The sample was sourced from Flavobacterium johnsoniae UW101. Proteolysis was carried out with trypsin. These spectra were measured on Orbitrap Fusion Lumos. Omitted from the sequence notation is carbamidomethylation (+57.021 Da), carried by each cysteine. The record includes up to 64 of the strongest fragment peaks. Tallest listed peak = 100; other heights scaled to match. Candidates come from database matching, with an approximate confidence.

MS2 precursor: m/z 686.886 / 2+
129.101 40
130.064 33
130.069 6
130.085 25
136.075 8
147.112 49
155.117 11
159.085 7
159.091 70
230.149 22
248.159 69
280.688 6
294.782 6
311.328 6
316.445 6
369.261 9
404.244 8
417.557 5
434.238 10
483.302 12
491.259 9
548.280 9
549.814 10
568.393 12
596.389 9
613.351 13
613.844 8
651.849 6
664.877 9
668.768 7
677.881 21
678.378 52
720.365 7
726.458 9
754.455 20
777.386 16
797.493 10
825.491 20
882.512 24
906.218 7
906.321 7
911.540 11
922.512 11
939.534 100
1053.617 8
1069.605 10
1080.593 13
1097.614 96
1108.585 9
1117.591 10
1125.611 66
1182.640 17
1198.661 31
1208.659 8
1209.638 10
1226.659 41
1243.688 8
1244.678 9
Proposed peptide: RVLNIGTAGGWTK
Match confidence: 0.99
PTMs: none | Theoretical neutral mass: 1371.7623 Da | Intensity explained: 80% | Bond coverage: 11 of 12 | Precursor neutral mass: 1371.757 Da
Explained peaks:
129.101 40 y1-H2O+
130.064 33 ?
130.069 6 ?
130.085 25 y1-NH3+
136.075 8 ?
147.112 49 y1+
155.117 11 ?
159.085 7 ?
159.091 70 imm. W
230.149 22 y2-H2O+
248.159 69 y2+
280.688 6 ?
294.782 6 ?
311.328 6 ?
316.445 6 ?
369.261 9 b3+
404.244 8 b8-H2O++
417.557 5 ?
434.238 10 y3+
483.302 12 b4+
491.259 9 y4+
548.280 9 y5+
549.814 10 ?
568.393 12 a5+
596.389 9 b5+
613.351 13 ?
613.844 8 ?
651.849 6 ?
664.877 9 ?
668.768 7 ?
677.881 21 prec-H2O++
678.378 52 prec-NH3++
720.365 7 y7+
726.458 9 a7+
754.455 20 b7+
777.386 16 y8+
797.493 10 a8+
825.491 20 b8+
882.512 24 b9+
906.218 7 ?
906.321 7 ?
911.540 11 a10+
922.512 11 b10-NH3+
939.534 100 b10+
1053.617 8 ?
1069.605 10 ?
1080.593 13 ?
1097.614 96 a11+
1108.585 9 b11-NH3+
1117.591 10 y11+
1125.611 66 b11+
1182.640 17 ?
1198.661 31 y12-H2O+
1208.659 8 b12-H2O+
1209.638 10 b12-NH3+
1226.659 41 b12+
1243.688 8 ?
1244.678 9 ?